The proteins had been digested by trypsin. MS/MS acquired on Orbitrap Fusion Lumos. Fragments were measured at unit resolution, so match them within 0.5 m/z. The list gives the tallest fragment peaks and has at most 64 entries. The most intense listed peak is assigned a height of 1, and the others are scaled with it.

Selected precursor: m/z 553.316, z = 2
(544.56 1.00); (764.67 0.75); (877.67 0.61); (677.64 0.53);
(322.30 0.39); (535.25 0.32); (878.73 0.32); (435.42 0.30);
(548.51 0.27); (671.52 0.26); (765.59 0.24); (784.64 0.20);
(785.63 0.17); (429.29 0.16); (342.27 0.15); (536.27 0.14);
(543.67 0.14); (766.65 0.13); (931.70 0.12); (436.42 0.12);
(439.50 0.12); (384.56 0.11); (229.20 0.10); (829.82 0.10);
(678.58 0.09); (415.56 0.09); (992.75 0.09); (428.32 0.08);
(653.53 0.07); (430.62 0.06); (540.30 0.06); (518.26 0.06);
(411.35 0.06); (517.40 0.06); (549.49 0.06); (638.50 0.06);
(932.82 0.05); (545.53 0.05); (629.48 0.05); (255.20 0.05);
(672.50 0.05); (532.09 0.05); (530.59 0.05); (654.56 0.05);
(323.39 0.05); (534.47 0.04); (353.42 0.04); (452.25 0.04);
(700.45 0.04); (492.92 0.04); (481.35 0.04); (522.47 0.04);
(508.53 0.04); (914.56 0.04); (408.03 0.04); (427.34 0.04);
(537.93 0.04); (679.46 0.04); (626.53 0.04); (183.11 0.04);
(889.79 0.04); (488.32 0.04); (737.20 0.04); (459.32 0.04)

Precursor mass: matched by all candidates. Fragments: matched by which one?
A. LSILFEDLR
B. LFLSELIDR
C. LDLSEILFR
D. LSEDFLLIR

Pick C, LDLSEILFR. In terms of matched b and y ions, the counts are 5 for A, 3 for B, 14 for C and 2 for D.

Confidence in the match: firm
Fragment annotation: 229.20 -> b2 | 322.30 -> y2 | 342.27 -> b3 | 411.35 -> b4-H2O | 429.29 -> b4 | 435.42 -> y3 | 436.42 -> y3 13C | 439.50 -> y7²⁺ | 540.30 -> b5-H2O | 544.56 -> precursor-H2O²⁺ | 548.51 -> y4 | 549.49 -> y4 13C | 653.53 -> b6-H2O | 671.52 -> b6 | 672.50 -> b6 13C | 677.64 -> y5 | 678.58 -> y5 13C | 764.67 -> y6 | 765.59 -> y6 13C | 784.64 -> b7 | 877.67 -> y7 | 878.73 -> y7 13C | 931.70 -> b8 | 932.82 -> b8 13C | 992.75 -> y8